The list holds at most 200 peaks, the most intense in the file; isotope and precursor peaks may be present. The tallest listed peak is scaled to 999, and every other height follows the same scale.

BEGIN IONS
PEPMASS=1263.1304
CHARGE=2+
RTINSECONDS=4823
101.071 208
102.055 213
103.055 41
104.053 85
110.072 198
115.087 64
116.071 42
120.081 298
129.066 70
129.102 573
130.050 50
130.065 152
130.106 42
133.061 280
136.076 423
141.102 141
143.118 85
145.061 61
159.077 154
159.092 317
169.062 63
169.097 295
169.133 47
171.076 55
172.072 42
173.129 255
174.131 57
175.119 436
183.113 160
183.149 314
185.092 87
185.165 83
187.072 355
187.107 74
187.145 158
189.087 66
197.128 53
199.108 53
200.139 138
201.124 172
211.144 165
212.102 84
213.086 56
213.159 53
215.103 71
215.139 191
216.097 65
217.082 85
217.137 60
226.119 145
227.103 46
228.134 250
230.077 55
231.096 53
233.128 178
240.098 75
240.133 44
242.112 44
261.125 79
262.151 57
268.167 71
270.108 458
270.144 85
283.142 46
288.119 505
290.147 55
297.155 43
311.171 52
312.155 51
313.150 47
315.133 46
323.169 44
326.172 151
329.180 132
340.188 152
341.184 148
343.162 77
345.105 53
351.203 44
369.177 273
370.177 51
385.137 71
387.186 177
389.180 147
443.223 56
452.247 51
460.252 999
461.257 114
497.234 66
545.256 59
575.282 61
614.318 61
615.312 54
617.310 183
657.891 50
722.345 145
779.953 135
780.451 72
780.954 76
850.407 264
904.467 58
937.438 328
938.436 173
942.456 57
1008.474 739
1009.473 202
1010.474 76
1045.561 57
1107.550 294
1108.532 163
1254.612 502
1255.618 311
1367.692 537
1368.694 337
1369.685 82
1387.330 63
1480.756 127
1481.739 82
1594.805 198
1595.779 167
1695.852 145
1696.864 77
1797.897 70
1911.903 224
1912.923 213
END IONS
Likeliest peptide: GETVQVDTTNILFVASGAFN[Deamidated]GLDR
P(correct): 99%
Alternatives: none found
Elemental formula: C110H173N29O39
Calculated mass: 2524.2445 Da
Precursor mass error: +0.7 ppm
Share of listed intensity explained: 57%
Bond coverage: 17 of 23
Ions assigned: [(101.071, "imm. Q"), (102.055, "imm. E"), (120.081, "imm. F"), (129.066, "int(GA)"), (145.061, "int(SG)"), (159.077, "a2"), (169.062, "b2-H2O"), (173.129, "int(TV-CO)"), (174.131, "int(TV-CO) 13C"), (175.119, "y1"), (183.113, "int(TV-H2O)"), (187.072, "b2"), (187.107, "int(VD-CO)"), (189.087, "int(DT-CO)"), (200.139, "int(VQ-CO)"), (201.124, "int(TV)"), (213.086, "int(ET-H2O)"), (215.103, "int(VD)"), (216.097, "int(TN)"), (217.082, "int(DT)"), (228.134, "int(VQ)"), (231.096, "int(ET)"), (270.108, "b3-H2O"), (288.119, "b3"), (290.147, "y2"), (311.171, "int(TVQ-H2O)"), (329.180, "int(TVQ)"), (343.162, "int(QVD)"), (369.177, "b4-H2O"), (370.177, "b4-H2O 13C"), (387.186, "b4"), (443.223, "y4-NH3"), (460.252, "y4"), (461.257, "y4 13C"), (497.234, "b5-H2O"), (575.282, "y5"), (614.318, "b6"), (722.345, "y6"), (850.407, "y8"), (937.438, "y9"), (938.436, "y9 13C"), (1008.474, "y10"), (1009.473, "y10 13C"), (1010.474, "y10 13C2"), (1107.550, "y11"), (1254.612, "y12"), (1255.618, "y12 13C"), (1367.692, "y13"), (1368.694, "y13 13C"), (1369.685, "y13 13C2"), (1594.805, "y15"), (1695.852, "y16"), (1696.864, "y16 13C")]

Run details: Organism(s): Homo sapiens. Recorded for this sample: material: cells; health: clear cell renal cell carcinoma; treatment: anti-HIF2A pull-down. Protease used: trypsin. MS instrument: Q Exactive | fragmentation: HCD.